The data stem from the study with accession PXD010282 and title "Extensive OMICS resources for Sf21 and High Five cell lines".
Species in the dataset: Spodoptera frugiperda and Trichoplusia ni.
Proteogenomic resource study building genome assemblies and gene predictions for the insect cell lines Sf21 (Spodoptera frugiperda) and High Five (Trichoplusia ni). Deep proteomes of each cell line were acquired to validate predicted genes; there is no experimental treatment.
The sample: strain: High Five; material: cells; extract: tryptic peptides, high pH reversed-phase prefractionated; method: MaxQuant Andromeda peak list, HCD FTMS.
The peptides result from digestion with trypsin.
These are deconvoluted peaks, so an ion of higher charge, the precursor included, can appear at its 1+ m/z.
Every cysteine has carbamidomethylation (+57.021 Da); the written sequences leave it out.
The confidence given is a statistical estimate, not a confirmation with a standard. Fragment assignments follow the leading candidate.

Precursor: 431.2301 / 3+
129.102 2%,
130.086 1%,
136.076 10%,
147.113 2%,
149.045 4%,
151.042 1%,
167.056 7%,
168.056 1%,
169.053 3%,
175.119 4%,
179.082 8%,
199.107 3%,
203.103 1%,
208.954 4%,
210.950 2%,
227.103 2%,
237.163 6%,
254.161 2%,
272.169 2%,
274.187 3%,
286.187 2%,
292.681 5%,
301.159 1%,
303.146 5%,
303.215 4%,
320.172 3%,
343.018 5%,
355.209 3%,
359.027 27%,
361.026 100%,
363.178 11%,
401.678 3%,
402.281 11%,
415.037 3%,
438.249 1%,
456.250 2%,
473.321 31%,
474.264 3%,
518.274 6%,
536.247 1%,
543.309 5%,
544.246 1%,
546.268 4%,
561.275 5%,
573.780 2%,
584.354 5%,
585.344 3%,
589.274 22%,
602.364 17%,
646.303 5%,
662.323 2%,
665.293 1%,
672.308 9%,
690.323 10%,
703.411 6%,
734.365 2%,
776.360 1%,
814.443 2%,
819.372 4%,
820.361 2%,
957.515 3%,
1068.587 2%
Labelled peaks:
* 129.102 = y1-18
* 130.086 = y1-17
* 136.076 = Y immonium
* 147.113 = y1
* 179.082 = a1
* 199.107 = internal PE-28
* 227.103 = internal PE
* 237.163 = y4^2
* 254.161 = internal RP
* 286.187 = y2-17
* 292.681 = y5-18^2
* 303.215 = y2
* 363.178 = b2
* 402.281 = y3
* 456.250 = y8-18^2
* 473.321 = y4
* 543.309 = y9^2
* 584.354 = y5-18
* 589.274 = b4
* 602.364 = y5
* 662.323 = a5
* 672.308 = b5-18
* 690.323 = b5
* 703.411 = y6
* 814.443 = y7-18
* 819.372 = b6
* 1068.587 = y9-17
ID: (carb)-YRPETEAVRK
Est. probability: 90%
PTMs: carbamylation on the N-terminus
Chemical formula: C55H90N18O18
Calculated mass: 1290.6680 Da
Stretches of unproven order: P3-E4